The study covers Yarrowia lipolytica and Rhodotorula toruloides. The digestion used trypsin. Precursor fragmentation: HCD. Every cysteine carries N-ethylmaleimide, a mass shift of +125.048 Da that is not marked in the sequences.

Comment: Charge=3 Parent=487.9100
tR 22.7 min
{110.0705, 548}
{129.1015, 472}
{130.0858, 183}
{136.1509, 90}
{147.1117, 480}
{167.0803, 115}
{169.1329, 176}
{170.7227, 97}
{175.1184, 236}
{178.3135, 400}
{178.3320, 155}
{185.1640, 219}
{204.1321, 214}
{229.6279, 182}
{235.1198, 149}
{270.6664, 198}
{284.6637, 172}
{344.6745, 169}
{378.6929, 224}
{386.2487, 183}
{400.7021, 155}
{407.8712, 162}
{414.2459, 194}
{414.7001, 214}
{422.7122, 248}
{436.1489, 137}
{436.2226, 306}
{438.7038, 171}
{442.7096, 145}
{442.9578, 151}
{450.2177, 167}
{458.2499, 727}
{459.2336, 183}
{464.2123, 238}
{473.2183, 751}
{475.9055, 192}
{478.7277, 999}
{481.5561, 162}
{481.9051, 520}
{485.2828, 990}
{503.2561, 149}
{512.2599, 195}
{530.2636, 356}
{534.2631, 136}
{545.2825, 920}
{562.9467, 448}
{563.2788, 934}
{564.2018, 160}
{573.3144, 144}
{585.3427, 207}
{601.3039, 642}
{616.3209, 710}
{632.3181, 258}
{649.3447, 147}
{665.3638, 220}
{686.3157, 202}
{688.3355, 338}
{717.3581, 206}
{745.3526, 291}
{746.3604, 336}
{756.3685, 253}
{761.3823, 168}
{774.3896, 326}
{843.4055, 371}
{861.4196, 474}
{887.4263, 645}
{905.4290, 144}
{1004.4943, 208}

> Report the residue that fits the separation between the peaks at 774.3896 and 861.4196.
The peaks are 87.0300 apart, matching serine (S) with residue mass 87.0320.

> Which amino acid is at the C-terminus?
Arginine (R).

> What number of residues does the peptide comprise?
Its length is 14 residues.

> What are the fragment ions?
y1 at 175.1184; y3 at 458.2499; y3++ at 229.6279; y4 at 545.2825; y5 at 616.3209; y6 at 717.3581; y7 at 774.3896; y8 at 861.4196; b5 at 530.2636; b6 at 601.3039; b7 at 688.3355; b7++ at 344.6745; b8 at 745.3526; b10++ at 459.2336; y7-H2O at 756.3685; y7-H2O++ at 378.6929; y8-H2O at 843.4055; b5-H2O at 512.2599; b9-H2O++ at 414.7001; b10-H2O++ at 450.2177; parent-H2O+++ at 481.9051

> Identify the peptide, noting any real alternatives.
SRAQSASGTASPWR, 99%

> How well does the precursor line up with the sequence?
The error is -2.6 ppm relative to the theoretical m/z of 487.9113.

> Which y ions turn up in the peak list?
y1, y3, y4, y5, y6, y7 and y8.